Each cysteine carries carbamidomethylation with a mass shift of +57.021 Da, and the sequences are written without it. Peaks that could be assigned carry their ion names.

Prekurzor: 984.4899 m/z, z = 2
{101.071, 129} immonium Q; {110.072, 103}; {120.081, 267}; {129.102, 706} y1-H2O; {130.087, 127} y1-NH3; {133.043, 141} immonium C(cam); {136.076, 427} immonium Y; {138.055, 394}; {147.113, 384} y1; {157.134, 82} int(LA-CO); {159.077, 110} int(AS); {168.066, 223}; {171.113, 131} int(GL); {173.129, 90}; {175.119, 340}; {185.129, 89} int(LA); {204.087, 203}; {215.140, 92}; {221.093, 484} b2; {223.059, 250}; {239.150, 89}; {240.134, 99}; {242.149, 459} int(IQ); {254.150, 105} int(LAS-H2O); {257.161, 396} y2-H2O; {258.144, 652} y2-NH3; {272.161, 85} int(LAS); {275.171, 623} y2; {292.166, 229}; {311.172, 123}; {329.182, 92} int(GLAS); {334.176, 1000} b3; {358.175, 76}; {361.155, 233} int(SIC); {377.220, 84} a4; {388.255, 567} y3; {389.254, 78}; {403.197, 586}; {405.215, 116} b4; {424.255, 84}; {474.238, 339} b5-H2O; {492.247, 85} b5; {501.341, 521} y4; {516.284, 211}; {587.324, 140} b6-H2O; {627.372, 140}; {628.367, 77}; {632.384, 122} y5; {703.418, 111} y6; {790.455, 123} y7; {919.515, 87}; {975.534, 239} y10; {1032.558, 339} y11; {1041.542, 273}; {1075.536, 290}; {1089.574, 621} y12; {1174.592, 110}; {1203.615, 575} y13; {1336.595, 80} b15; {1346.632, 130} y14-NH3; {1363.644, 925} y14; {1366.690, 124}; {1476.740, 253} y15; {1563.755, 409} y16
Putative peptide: YGLASICNGGGGASAMLIQK
Posterior probability: 99%
Mods: only the fixed ones
Chemical formula: C83H138N24O27S2
Mass error: +2.4 ppm
Matched intensity: 73%
Taxon: Homo sapiens
Stretches of unproven order: Y1-G2, G11-A13

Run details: The origin of the sample is Homo sapiens. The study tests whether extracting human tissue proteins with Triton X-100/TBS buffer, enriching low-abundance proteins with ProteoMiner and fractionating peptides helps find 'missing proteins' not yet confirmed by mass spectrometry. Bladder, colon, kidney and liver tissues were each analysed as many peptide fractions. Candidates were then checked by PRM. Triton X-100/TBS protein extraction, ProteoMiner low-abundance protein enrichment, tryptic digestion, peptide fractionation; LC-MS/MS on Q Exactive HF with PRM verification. Experimental condition: material: liver tissue; method: LC-MS/MS, Q Exactive HF. Peptides were fragmented with HCD.